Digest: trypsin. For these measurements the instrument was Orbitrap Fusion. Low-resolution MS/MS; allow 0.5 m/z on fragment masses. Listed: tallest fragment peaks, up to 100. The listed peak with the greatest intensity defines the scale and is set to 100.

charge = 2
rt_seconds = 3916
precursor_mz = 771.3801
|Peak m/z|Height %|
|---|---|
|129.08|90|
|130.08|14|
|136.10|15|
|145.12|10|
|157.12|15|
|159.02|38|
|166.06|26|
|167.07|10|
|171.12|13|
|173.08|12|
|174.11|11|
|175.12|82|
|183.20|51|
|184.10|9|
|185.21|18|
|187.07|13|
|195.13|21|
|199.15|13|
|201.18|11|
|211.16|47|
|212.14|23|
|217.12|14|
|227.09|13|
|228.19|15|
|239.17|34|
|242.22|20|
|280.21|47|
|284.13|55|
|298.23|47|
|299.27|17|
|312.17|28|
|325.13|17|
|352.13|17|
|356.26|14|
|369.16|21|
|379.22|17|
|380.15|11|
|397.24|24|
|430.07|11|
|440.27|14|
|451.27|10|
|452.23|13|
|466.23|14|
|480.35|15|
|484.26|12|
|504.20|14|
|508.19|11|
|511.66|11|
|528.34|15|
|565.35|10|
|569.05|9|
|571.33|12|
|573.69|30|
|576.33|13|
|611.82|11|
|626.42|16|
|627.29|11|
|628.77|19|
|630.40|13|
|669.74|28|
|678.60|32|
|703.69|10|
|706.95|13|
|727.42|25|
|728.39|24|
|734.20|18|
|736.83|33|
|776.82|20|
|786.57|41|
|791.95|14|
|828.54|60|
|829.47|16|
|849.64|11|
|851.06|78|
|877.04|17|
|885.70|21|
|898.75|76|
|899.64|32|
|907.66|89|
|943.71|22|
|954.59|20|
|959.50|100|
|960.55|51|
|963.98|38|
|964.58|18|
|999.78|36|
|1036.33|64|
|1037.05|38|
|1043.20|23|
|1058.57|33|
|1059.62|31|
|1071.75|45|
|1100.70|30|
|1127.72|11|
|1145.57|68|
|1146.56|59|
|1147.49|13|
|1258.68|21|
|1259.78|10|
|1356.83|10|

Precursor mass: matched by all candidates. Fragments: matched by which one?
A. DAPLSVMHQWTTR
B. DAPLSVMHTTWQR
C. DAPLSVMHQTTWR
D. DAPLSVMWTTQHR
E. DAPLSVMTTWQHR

Result: E, DAPLSVMTTWQHR. The counts of b and y ions that match are 14 for A, 14 for B, 14 for C, 15 for D and 17 for E.

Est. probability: 99%
Ion assignments:
| m/z | ion |
|---|---|
| 175.12 | y1 |
| 312.17 | y2 |
| 440.27 | y3 |
| 626.42 | y4 |
| 727.42 | y5 |
| 828.54 | y6 |
| 959.50 | y7 |
| 480.35 | y7²⁺ |
| 1058.57 | y8 |
| 1145.57 | y9 |
| 1258.68 | y10 |
| 678.60 | y11²⁺ |
| 187.07 | b2 |
| 284.13 | b3 |
| 397.24 | b4 |
| 484.26 | b5 |
| 157.12 | y1-H2O |
| 379.22 | b4-H2O |
| 466.23 | b5-H2O |
| 565.35 | b6-H2O |
| 369.16 | a4 |
| 829.47 | y6 iso1 |
| 960.55 | y7 iso1 |
| 1146.56 | y9 iso1 |
| 1259.78 | y10 iso1 |